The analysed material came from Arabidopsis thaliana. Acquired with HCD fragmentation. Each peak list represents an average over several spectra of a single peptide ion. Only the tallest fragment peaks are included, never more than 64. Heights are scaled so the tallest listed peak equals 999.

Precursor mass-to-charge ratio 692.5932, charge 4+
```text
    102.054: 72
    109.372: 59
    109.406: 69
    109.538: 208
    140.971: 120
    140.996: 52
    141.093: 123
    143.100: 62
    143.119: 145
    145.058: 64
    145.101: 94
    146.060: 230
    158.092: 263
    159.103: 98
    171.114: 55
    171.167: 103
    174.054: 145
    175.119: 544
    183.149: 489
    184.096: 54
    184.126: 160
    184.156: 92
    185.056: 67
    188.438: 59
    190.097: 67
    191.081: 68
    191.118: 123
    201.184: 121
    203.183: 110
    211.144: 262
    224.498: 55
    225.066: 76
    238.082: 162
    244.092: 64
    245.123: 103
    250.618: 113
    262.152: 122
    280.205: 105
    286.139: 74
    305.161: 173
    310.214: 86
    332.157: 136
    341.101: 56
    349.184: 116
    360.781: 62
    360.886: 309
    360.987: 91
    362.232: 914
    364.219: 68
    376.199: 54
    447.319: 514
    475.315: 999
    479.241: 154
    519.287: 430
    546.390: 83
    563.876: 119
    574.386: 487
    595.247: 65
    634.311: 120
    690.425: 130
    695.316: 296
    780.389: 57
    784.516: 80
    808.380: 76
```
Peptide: [iTRAQ8plex]-GLVPLVGSN[Deamidated]N[Deamidated]ESW[Oxidation]C[Carbamidomethyl]QGLDGLSSR [low]; [iTRAQ8plex]-GLVPLVGSN[Deamidated]NESW[Oxidation]C[Carbamidomethyl]Q[Deamidated]GLDGLSSR [very low]; [iTRAQ8plex]-GLVPLVGSNN[Deamidated]ESW[Oxidation]C[Carbamidomethyl]Q[Deamidated]GLDGLSSR [very low]
The peaks do not settle the modification site.
Protein: Fructose-bisphosphate aldolase 2, chloroplastic (FBA2, Q944G9)
Position in protein: 150-172
Peak labels, assuming the first:
- 175.119: y1
- 262.152: y2
- 349.184: y3
- 519.287: y5
- 634.311: y6
- 362.232: b1
- 475.315: b2
- 574.386: b3
- 784.516: b5
- 158.092: y1-NH3
- 245.123: y2-NH3
- 332.157: y3-NH3
- 447.319: a2
- 546.390: a3
- 143.119: internal GL-CO
- 145.058: internal GS
- 171.114: internal GL
- 183.149: internal PL-CO
- 211.144: internal PL
- 286.139: internal GLD
- 310.214: internal LVP
- 102.054: immonium E
- 184.156: internal PL-CO isotope